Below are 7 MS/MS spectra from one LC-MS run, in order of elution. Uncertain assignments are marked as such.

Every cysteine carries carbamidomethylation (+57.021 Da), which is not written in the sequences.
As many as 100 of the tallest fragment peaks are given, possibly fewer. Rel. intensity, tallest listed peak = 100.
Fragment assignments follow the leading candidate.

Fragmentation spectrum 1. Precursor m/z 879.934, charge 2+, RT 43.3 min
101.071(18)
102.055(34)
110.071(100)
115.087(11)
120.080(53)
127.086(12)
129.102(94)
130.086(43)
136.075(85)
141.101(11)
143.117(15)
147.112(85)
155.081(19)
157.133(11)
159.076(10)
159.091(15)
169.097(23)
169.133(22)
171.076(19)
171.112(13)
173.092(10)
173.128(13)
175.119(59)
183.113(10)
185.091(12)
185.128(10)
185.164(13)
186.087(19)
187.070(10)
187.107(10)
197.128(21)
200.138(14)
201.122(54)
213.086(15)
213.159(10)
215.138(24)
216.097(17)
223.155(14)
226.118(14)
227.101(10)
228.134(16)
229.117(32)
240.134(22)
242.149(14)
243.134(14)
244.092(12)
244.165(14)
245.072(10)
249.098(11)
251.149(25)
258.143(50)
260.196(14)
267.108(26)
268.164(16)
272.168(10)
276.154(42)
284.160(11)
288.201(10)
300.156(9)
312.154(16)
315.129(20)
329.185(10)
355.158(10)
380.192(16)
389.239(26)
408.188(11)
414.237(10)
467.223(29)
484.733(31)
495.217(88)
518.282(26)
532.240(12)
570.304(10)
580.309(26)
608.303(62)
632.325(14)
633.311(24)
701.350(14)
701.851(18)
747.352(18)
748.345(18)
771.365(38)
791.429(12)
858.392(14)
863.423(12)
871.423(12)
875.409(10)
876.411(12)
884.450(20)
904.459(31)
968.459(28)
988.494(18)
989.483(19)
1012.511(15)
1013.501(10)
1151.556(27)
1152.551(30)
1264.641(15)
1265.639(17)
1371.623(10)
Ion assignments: 147.11 is y1 | 276.15 is y2 | 389.24 is y3 | 518.28 is y4 | 633.31 is y5 | 747.35 is y6 | 875.41 is y7 | 988.49 is y8 | 1151.56 is y9 | 1264.64 is y10 | 701.35 is y11++ | 229.12 is b2 | 495.22 is b4 | 608.30 is b5 | 771.37 is b6 | 884.45 is b7 | 1012.51 is b8 | 129.10 is y1-H2O | 130.09 is y1-NH3 | 258.14 is y2-H2O | 201.12 is a2 | 467.22 is a4 | 580.31 is a5 | 871.42 is precursor-NH3++ | 215.14 is int(LE-CO) | 223.16 is int(HL-CO) | 242.15 is int(LQ) | 243.13 is int(LE) | 249.10 is int(EH-H2O) | 251.15 is int(HL) | 267.11 is int(EH) | 380.19 is int(LEH) | 101.07 is imm Q | 102.06 is imm E | 110.07 is imm H | 136.08 is imm Y | 701.85 is y11++ isotope | 1152.55 is y9 isotope | 1265.64 is y10 isotope
Top hit: N(+0.98)LEHLYLQNN(+0.98)EIEK 55% / N(+0.98)LEHLYLQN(+0.98)NEIEK 40%

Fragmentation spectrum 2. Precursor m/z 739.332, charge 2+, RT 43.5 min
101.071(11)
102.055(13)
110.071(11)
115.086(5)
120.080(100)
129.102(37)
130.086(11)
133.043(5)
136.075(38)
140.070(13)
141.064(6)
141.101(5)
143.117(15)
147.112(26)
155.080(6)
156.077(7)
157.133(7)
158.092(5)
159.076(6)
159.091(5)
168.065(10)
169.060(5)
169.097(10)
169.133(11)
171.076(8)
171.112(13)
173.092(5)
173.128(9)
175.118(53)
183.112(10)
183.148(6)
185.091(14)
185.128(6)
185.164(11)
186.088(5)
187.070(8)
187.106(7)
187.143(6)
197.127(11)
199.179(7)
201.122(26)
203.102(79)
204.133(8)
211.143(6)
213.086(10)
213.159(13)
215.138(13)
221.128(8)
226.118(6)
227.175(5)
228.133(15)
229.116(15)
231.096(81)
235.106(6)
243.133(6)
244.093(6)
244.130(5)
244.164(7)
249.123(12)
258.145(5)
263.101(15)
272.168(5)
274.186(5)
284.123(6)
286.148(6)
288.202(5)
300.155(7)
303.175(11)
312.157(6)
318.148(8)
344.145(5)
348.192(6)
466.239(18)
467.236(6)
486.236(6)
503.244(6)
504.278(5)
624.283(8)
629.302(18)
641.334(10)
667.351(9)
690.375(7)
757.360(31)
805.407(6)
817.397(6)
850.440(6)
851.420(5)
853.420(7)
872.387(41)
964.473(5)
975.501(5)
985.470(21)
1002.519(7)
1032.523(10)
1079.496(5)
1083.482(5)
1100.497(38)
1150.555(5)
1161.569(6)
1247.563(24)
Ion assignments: 175.12 is y1 | 303.18 is y2 | 466.24 is y3 | 629.30 is y4 | 757.36 is y5 | 872.39 is y6 | 985.47 is y7 | 1100.50 is y8 | 1247.56 is y9 | 624.28 is y9++ | 231.10 is b2 | 158.09 is y1-NH3 | 286.15 is y2-NH3 | 213.09 is b2-H2O | 203.10 is a2 | 201.12 is int(N(+0.98)L-CO) | 229.12 is int(N(+0.98)L) | 235.11 is int(FN(+0.98)-CO) | 244.09 is int(N(+0.98)Q) | 263.10 is int(FN(+0.98)) | 344.15 is int(N(+0.98)LN(+0.98)) | 101.07 is imm Q | 102.06 is imm E | 120.08 is imm F | 136.08 is imm Y
Top hit: TEFN(+0.98)LN(+0.98)QYYQR 98%

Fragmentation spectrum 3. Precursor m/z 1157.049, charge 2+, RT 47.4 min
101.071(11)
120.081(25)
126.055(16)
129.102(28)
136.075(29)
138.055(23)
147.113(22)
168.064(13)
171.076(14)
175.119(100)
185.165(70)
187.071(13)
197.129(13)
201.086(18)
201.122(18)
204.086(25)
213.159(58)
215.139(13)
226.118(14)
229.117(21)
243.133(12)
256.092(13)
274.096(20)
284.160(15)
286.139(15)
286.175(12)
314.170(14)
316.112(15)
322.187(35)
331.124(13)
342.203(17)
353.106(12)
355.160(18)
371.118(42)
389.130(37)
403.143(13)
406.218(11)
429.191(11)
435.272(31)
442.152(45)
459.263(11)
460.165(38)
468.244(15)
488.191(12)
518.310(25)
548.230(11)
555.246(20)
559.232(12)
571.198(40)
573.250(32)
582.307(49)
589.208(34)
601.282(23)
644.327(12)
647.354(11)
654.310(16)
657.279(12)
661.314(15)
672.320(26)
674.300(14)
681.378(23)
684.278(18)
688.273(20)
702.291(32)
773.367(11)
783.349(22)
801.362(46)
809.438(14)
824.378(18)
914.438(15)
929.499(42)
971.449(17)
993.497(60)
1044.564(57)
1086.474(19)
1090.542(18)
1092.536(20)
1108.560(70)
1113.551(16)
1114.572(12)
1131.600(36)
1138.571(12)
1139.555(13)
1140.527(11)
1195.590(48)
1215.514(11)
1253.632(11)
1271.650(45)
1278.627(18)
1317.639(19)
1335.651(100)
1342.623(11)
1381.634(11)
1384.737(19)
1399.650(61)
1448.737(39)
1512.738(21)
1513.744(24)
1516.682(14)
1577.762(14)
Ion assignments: 175.12 is y1 | 322.19 is y2 | 435.27 is y3 | 1108.56 is y8 | 1195.59 is y9 | 1342.62 is y10 | 1399.65 is y11 | 1512.74 is y12 | 213.16 is b2 | 342.20 is b3 | 601.28 is b6 | 672.32 is b7 | 801.36 is b8 | 914.44 is b9 | 1278.63 is y10-CH4SO | 1335.65 is y11-CH4SO | 1381.63 is y11-H2O | 1448.74 is y12-CH4SO | 468.24 is b5-H2O | 654.31 is b7-H2O | 783.35 is b8-H2O | 185.17 is a2 | 644.33 is a7 | 773.37 is a8 | 286.14 is int(VEG) | 314.17 is int(AEI) | 316.11 is int(DAE) | 331.12 is int(GSDA) | 389.13 is int(EGSD) | 403.14 is int(SDAE) | 674.30 is int(PWQVM(+31.99)) | 101.07 is imm Q | 120.08 is imm F | 1513.74 is y12 isotope
Top hit: IVEGSDAEIGM(+15.99)SPWQVM(+31.99)LFR 40% / IVEGSDAEIGM(+15.99)SPW(+31.99)QVMLFR 35% / IVEGSDAEIGMSPW(+31.99)QVM(+15.99)LFR 10% / anything else 15%

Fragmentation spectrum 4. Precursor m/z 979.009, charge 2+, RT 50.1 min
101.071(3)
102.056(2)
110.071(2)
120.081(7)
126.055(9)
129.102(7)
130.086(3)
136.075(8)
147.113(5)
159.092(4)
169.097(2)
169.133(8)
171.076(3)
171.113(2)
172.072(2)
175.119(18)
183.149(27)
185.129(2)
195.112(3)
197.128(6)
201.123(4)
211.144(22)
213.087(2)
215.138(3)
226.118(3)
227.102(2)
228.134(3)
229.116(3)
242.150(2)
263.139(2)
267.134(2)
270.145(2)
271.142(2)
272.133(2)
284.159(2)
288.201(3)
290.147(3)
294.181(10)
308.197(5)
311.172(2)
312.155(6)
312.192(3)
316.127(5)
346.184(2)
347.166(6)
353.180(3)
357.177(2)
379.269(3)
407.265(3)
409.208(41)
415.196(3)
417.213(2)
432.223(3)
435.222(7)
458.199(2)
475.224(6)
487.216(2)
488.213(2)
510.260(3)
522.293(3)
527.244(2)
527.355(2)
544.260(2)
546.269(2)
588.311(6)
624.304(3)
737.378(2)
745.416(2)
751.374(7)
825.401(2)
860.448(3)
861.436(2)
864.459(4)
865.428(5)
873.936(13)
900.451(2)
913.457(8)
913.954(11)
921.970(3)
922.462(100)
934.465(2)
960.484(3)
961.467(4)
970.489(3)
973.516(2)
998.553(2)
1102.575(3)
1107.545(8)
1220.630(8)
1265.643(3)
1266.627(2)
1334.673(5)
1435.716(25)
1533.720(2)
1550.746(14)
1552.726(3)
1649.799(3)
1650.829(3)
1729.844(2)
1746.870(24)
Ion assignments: 175.12 is y1 | 290.15 is y2 | 347.17 is y3 | 475.22 is y4 | 588.31 is y5 | 751.37 is y6 | 864.46 is y7 | 1107.55 is y9 | 1220.63 is y10 | 1334.67 is y11 | 1435.72 is y12 | 1550.75 is y13 | 1649.80 is y14 | 825.40 is y14++ | 1746.87 is y15 | 873.94 is y15++ | 922.46 is y16++ | 211.14 is b2 | 308.20 is b3 | 407.27 is b4 | 522.29 is b5 | 737.38 is b7 | 272.13 is y2-H2O | 458.20 is y4-NH3 | 961.47 is y8-NH3 | 1533.72 is y13-NH3 | 1729.84 is y15-NH3 | 865.43 is y15-NH3++ | 913.46 is y16-H2O++ | 913.95 is y16-NH3++ | 1650.83 is b15-NH3 | 183.15 is a2 | 379.27 is a4 | 970.49 is precursor-NH3++ | 169.13 is int(PV-CO) | 195.11 is int(PP) | 197.13 is int(PV) | 228.13 is int(NL) | 242.15 is int(LQ) | 294.18 is int(PPV) | 312.16 is int(PVN(+0.98)) | 357.18 is int(NLE) | 409.21 is int(PPVN(+0.98)) | 527.24 is int(PVN(+0.98)TN) | 101.07 is imm Q | 102.06 is imm E | 136.08 is imm Y
Top hit: IPPVN(+0.98)TNLENLYLQGN(+0.98)R 98%

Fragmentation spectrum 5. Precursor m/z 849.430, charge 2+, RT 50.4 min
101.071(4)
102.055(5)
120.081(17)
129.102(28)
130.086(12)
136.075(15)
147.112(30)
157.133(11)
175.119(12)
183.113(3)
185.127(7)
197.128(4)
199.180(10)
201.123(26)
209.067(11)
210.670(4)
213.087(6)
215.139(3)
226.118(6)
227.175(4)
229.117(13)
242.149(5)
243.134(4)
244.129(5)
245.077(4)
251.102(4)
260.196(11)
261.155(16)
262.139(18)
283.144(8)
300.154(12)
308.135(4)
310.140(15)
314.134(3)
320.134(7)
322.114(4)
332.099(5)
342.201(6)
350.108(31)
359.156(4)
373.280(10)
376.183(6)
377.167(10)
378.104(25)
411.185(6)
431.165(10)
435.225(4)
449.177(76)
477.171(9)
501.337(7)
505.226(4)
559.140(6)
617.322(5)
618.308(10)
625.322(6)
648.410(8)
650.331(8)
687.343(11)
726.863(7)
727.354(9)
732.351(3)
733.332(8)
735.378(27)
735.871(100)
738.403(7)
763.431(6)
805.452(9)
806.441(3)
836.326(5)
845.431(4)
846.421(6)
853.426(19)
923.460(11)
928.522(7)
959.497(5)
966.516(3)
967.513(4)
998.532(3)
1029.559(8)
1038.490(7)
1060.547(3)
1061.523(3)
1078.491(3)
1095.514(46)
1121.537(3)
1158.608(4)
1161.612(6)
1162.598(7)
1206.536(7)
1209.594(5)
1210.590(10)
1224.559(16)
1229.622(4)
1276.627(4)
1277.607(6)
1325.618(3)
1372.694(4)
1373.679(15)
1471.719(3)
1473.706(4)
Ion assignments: 147.11 is y1 | 261.16 is y2 | 376.18 is y3 | 617.32 is y5 | 732.35 is y6 | 845.43 is y7 | 1372.69 is y12 | 735.38 is y13++ | 229.12 is b2 | 853.43 is b8 | 966.52 is b9 | 129.10 is y1-H2O | 130.09 is y1-NH3 | 244.13 is y2-NH3 | 359.16 is y3-NH3 | 726.86 is y13-NH3++ | 201.12 is a2 | 101.07 is imm Q | 967.51 is b9 isotope
Top hit: DLPPDTTLLDLQN(+0.98)NK 70% / DLPPDTTLLDLQNN(+0.98)K 25%

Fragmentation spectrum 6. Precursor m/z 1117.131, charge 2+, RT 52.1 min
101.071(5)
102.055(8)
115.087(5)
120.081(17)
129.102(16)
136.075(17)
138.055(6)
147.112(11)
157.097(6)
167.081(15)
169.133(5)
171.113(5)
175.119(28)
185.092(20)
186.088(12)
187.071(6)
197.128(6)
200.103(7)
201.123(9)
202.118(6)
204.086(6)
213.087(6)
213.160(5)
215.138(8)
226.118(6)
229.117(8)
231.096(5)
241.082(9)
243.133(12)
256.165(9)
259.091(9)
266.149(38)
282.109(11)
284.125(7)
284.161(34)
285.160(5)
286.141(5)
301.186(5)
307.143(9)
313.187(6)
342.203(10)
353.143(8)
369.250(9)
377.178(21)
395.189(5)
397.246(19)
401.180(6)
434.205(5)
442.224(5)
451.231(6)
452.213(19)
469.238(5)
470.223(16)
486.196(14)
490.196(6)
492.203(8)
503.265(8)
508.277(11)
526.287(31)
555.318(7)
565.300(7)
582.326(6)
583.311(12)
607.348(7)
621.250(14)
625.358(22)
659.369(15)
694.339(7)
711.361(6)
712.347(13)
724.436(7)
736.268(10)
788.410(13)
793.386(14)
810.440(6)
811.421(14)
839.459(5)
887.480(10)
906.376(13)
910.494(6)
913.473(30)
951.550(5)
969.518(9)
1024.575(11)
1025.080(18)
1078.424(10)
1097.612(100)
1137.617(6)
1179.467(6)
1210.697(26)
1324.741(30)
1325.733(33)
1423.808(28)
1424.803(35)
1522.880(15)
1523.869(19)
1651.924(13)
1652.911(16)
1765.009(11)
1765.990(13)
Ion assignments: 147.11 is y1 | 307.14 is y2 | 503.27 is y4 | 659.37 is y5 | 788.41 is y6 | 887.48 is y7 | 1097.61 is y9 | 1210.70 is y10 | 1324.74 is y11 | 1423.81 is y12 | 1522.88 is y13 | 1651.92 is y14 | 1765.01 is y15 | 1024.58 is y18++ | 186.09 is b2 | 469.24 is b5 | 582.33 is b6 | 711.36 is b7 | 810.44 is b8 | 129.10 is y1-H2O | 353.14 is b4-NH3 | 451.23 is b5-H2O | 452.21 is b5-NH3 | 565.30 is b6-NH3 | 694.34 is b7-NH3 | 266.15 is int(PSV-H2O) | 284.16 is int(PSV) | 313.19 is int(VVN) | 342.20 is int(VLQ(+0.98)) | 397.25 is int(PSVL) | 526.29 is int(PSVLQ(+0.98)) | 625.36 is int(PSVLQ(+0.98)V) | 101.07 is imm Q | 102.06 is imm E | 1025.08 is y18++ isotope | 1325.73 is y11 isotope | 1424.80 is y12 isotope
Top hit: GQPSVLQ(+0.98)VVNLPIVERPVCK 90%

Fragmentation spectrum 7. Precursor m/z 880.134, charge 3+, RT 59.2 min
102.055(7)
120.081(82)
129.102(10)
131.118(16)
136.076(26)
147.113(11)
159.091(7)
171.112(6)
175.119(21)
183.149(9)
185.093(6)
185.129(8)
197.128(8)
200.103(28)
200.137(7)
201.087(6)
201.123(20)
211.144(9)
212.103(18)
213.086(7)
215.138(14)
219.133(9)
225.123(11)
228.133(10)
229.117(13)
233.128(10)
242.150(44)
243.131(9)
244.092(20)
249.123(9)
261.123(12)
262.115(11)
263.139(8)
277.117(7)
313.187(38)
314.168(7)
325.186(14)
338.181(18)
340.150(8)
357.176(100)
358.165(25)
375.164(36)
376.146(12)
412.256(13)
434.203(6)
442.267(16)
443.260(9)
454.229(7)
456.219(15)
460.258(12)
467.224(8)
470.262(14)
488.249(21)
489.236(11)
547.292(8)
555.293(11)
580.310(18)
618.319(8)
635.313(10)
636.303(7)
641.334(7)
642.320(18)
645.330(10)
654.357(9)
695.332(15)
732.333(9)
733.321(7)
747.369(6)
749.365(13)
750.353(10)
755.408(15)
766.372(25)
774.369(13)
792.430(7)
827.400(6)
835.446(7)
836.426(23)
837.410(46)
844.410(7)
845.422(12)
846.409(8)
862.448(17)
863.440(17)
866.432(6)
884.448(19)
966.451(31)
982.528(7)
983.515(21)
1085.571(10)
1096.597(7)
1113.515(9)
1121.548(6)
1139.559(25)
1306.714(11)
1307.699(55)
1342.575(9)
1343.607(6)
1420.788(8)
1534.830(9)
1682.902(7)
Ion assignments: 147.11 is y1 | 200.10 is y3++ | 456.22 is y4 | 555.29 is y5 | 642.32 is y6 | 755.41 is y7 | 884.45 is y8 | 983.52 is y9 | 1096.60 is y10 | 1307.70 is y12 | 654.36 is y12++ | 1420.79 is y13 | 1534.83 is y14 | 242.15 is b2 | 357.18 is b3 | 470.26 is b4 | 844.41 is b7 | 129.10 is y1-H2O | 866.43 is y8-H2O | 225.12 is b2-NH3 | 340.15 is b3-NH3 | 827.40 is b7-NH3 | 442.27 is a4 | 325.19 is int(NLP) | 375.16 is int(PYN) | 454.23 is int(QDIP) | 488.25 is int(IPYN) | 489.24 is int(DIPY) | 749.37 is int(PYNIFN) | 102.06 is imm E | 120.08 is imm F | 136.08 is imm Y
Top hit: LQDIPYNIFNLPNIVELSVGHN(+0.98)K 95%

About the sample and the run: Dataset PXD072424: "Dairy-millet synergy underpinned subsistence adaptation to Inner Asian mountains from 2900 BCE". The sample was sourced from Homo sapiens. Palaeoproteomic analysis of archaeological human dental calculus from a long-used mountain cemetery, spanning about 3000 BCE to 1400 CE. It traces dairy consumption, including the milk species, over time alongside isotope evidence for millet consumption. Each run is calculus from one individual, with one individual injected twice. Experimental condition: material: dental calculus; extract: EDTA demineralization, FASP tryptic digest. The peptides result from digestion with trypsin. Instrument = Q Exactive HF.